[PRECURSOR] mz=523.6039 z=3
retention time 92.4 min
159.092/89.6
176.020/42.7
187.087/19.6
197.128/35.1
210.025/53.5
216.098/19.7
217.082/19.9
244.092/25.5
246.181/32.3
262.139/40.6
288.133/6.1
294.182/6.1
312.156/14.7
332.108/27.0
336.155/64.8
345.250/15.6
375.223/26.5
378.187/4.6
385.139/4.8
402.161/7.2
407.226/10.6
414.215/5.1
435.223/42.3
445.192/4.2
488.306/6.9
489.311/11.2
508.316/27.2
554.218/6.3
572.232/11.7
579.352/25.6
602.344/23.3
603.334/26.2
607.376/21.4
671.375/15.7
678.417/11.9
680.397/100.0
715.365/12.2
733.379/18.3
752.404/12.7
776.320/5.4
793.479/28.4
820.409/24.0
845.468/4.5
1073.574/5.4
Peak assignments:
- y2+, 246.18
- y3+, 345.25
- y4+, 508.32
- y5+, 579.35
- y6+, 680.40
- y7+, 793.48
- b2+, 244.09
- b4+, 402.16
- b7+, 776.32
- b4-NH3+, 385.14
- b6-H2O+, 572.23
- a2+, 216.10
- int TAY, 336.16
- int TAYV, 435.22
- imm(W), 159.09
Suggested sequence: NEGTSTWITAYVVK
Estimated confidence: 0.99
Molecular formula: C71H109N17O23; Monoisotopic mass: 1567.7882 Da; Error: +1.0 ppm; Bonds covered: 8 of 13; Protein: Venom factor isoform X1 (LOC106592053, A0ABM3DZ83); Position in protein: 1173-1186; Organism: Salmo salar; Precursor neutral mass: 1567.790 Da; Order not shown by the fragments: N1-E2, G3-T4, S5-W7, V13-K14

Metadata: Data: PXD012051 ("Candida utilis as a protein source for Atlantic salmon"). Organism: Salmo salar. Sample details: material: blood plasma. Protease used: trypsin. Note that the instrument was Q Exactive.